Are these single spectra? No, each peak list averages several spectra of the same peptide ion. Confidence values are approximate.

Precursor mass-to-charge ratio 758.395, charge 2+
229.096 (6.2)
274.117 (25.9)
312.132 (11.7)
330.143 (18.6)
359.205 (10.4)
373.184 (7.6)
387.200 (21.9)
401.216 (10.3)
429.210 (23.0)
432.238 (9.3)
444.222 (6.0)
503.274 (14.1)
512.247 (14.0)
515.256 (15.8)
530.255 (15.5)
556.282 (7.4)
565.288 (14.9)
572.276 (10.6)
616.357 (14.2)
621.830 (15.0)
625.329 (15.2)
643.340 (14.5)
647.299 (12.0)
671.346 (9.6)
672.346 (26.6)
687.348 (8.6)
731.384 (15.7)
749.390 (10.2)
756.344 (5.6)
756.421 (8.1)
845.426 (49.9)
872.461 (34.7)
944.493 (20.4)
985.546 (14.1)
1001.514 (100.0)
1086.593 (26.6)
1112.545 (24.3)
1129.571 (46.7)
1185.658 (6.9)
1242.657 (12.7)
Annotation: y4 (432.238); y5 +A (503.274); y6 +L (616.357); y7 +D (731.384); y8 +N (845.426); y9 +V (944.493); y10 +G (1001.514); y11 +Q (1129.571); y11 2+ (565.288); y12 +L (1242.657); y12 2+ (621.830); y13 2+ +M (687.348); b3 +AAM (274.117); b4 +L (387.200); b5 +Q (515.256); b6 +G (572.276); b7 +V (671.346); y11-NH3 (1112.545); y11-H2O 2+ (556.282); a4 (359.205); internal-MLQ (373.184); internal-AMLQ (444.222)
Candidate sequences:
* AAMLQGVNDLADAVK	0.99
Modified residues: none; Monoisotopic mass: 1514.7763 Da; Backbone bonds with an ion: 10 of 14; Stretches of unproven order: D12-K15

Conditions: The sample was obtained from Zea mays. Tandem mass spectra were obtained by CID.